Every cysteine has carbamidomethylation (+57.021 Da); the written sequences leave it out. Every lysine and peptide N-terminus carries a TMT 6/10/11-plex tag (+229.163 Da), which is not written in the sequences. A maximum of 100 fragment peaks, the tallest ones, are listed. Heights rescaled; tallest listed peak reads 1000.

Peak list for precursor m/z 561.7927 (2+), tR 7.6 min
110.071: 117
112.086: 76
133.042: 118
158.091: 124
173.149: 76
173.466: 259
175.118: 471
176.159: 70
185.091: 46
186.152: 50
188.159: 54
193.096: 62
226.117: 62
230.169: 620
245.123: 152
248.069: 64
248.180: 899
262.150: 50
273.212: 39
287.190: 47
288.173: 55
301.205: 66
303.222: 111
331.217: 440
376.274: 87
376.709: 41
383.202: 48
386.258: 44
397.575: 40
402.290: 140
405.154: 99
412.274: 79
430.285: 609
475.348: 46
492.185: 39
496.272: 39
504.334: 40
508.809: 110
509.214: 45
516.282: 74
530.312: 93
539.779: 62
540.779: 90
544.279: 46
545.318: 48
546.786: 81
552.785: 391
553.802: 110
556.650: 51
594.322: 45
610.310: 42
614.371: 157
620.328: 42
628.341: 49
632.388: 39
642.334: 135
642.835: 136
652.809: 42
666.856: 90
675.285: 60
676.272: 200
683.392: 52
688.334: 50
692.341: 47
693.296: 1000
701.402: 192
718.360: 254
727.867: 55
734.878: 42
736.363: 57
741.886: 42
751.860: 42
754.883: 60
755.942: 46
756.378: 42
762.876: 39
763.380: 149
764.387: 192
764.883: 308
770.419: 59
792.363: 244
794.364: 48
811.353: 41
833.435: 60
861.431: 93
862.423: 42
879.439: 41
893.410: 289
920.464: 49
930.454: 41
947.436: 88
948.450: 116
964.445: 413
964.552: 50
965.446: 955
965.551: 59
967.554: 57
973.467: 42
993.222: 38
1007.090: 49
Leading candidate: TVPSSCSR, confident
Chemical formula: C42[13C]4H80N13[15N]O16S | Calculated mass: 1121.5702 Da | Mass error: +0.6 ppm | Intensity explained: 43% | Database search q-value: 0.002 | Protein match: Glucoamylase (CTHT_0002240, G0RZA2) | Residues: 515-522 | Protein's organism: Chaetomium thermophilum | Neutral mass: 1121.571 Da | Cleavage: one end was not made by the enzyme | Order taken from the database: P3-S4
Fragment assignments:
| m/z | ion |
|---|---|
| 112.086 | immonium R-NH3 |
| 133.042 | immonium C(cam) |
| 158.091 | y1-NH3 |
| 175.118 | y1 |
| 230.169 | tag ion |
| 245.123 | y2-NH3 |
| 262.150 | y2 |
| 303.222 | a1 |
| 331.217 | b1 |
| 402.290 | a2 |
| 405.154 | y3-NH3 |
| 412.274 | b2-H2O |
| 430.285 | b2 |
| 492.185 | y4-NH3 |
| 509.214 | y4 |
| 552.785 | p-H2O^2+ |
| 614.371 | b4 |
| 675.285 | y6-H2O |
| 676.272 | y6-NH3 |
| 683.392 | b5-H2O |
| 693.296 | y6 |
| 701.402 | b5 |
| 792.363 | y7 |
| 833.435 | a6 |
| 861.431 | b6 |
| 930.454 | b7-H2O |

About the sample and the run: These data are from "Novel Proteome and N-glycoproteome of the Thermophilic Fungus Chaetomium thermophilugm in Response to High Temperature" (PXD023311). Sampled organism(s): Thermochaetoides thermophila. Experimental condition: strain: CGMCC 3.17990; material: mycelium; medium: CCM medium; time: 3 days growth; temperature: 30, 50 and 55 °C mixed in one TMT set; fraction: 11. Cleaved with trypsin. Mass spectrometer: Q Exactive Plus. Fragmentation method: HCD.